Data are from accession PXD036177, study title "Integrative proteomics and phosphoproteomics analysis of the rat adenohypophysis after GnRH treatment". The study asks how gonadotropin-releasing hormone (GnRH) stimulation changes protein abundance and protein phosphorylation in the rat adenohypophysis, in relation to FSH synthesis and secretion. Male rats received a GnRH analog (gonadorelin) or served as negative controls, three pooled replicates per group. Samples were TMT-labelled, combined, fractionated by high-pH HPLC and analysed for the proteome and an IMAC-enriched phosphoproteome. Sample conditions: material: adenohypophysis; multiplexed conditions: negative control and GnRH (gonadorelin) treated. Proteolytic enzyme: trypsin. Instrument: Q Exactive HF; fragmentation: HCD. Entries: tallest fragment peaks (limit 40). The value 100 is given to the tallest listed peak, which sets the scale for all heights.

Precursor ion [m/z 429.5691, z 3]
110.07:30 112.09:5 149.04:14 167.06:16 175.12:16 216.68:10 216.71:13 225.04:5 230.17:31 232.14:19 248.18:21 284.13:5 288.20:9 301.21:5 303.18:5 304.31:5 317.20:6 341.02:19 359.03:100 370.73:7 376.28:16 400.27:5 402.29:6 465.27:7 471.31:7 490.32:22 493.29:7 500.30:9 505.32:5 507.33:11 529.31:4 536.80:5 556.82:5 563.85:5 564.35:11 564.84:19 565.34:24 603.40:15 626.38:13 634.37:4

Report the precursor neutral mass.
Taking the proton mass 1.00728 off the m/z and then multiplying by 3 gives 1285.685 Da.

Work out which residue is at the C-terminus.
K, lysine.

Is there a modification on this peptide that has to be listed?
Yes - acetylation on the N-terminus and a TMT 6/10/11-plex tag on K10.

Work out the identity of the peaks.
- y1, 376.28
- y2, 490.32
- y3, 603.40
- y4 2+, 370.73
- y7 2+, 493.29
- y8 2+, 536.80
- b3-H2O, 284.13
- imm. H, 110.07
- cleaved tag, 230.17

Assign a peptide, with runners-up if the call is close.
(+42.01)-ATSASSHLNK(+229.16)
Estimated confidence: 99%

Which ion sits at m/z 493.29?
The signal at m/z 493.29 is annotated y7 2+: the last 7 residues (ASSHLNK), charge 2+.

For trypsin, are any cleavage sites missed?
None present.

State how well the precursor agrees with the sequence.
Calculation gives m/z 429.5682, hence an error of +2.0 ppm.

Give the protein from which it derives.
Glutamine synthetase (Glul, P09606), residues 2 to 11 (other genes whose proteins hold it: 1).